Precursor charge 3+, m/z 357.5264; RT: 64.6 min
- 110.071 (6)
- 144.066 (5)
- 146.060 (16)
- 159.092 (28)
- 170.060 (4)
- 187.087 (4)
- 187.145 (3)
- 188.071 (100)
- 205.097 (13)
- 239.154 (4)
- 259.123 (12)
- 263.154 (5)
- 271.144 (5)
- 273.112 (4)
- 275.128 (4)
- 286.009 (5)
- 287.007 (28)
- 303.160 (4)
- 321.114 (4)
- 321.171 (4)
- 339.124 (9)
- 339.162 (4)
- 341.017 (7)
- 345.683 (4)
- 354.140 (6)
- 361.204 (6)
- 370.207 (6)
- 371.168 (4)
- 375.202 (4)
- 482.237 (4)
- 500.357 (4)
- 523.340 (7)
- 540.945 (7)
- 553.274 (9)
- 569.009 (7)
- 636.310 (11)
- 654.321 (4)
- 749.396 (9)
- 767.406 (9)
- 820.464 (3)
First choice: DTHKATLVW [confident, 99%]
Formula: C49H75N13O14
Calculated mass: 1069.5556 Da
Share of listed intensity explained: 28%
Bonds covered: 6 of 8
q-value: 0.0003
Taxon: Homo sapiens
Labelled peaks: 110.071: immonium H, 159.092: immonium W, 187.087: y1-H2O, 205.097: y1, 354.140: b3, 375.202: b7-H2O 2+, 482.237: b4, 553.274: b5, 636.310: b6-H2O, 654.321: b6, 749.396: b7-H2O, 767.406: b7

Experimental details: Sample from Homo sapiens. Experimental condition: material: primary tumor tissue (large intestine); clinical group: colorectal adenocarcinoma; extract: HLA class I peptides (W6/32 immunoprecipitation). Protease: none. Instrument for these spectra: Orbitrap Ascend.